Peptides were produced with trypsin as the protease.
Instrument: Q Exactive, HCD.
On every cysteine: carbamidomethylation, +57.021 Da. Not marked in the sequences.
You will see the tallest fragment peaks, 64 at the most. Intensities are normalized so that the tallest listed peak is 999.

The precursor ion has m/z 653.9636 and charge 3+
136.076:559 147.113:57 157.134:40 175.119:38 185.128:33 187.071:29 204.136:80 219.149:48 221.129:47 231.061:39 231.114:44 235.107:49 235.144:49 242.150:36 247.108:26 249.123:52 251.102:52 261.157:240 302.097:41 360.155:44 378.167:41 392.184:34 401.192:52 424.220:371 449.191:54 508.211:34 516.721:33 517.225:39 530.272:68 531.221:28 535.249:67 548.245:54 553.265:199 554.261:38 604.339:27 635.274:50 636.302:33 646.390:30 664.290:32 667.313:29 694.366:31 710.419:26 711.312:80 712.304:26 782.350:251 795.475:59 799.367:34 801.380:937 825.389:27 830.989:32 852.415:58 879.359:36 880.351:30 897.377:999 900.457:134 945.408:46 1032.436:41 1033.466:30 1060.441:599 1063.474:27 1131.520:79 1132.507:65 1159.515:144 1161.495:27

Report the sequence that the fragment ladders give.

Precursor neutral mass is 1958.869 Da (m/z 653.9636, charge state 3+).

y ladder, starting at 19.018 for water plus a proton, read from the C-terminus:
y1 147.113: +128.095 = K
y2 204.136: +57.023 = G
y3 261.157: +57.021 = G
y4 424.220: +163.063 = Y
y5 553.265: +129.045 = E
y7 801.380: +248.115 = tentatively F + T, order unknown
y8 900.457: +99.077 = V
Between the last y ion and the whole peptide (MH+): 1059.42 = a gap of unknown composition

From a start of one proton (1.007), the b ions read from the N-terminal end:
b 548.245: +547.238 = a gap of unknown composition
b 711.312: +163.067 = Y
b 782.350: +71.038 = A
b 897.377: +115.027 = D
b 1060.441: +163.064 = Y
b 1159.515: +99.074 = V

So far the sequence reads [547.238]YADYV[248.115]EYGGK, with masses in place of the unread parts.

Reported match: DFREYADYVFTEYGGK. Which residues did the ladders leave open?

547.238: DFRE, 547.239 by calculation
248.115: FT, 248.116 by calculation
Calculated mass 1958.869 Da; observed 1958.869 Da.

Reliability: 99%
Annotated peaks: 136.076 = imm Y | 147.113 = y1 | 187.071 = int(AD) | 204.136 = y2 | 221.129 = int(FT-28) | 231.114 = int(FT-18) | 235.107 = a2 | 249.123 = int(FT) | 261.157 = y3 | 378.167 = int(DYV) | 392.184 = y7-18^2 | 401.192 = y7^2 | 424.220 = y4 | 449.191 = b7^2 | 531.221 = b4-17 | 535.249 = y5-18 | 548.245 = b4 | 553.265 = y5 | 636.302 = y6-18 | 711.312 = b5 | 782.350 = b6 | 801.380 = y7 | 879.359 = b7-18 | 880.351 = b7-17 | 897.377 = b7 | 900.457 = y8 | 1060.441 = b8 | 1131.520 = a9 | 1159.515 = b9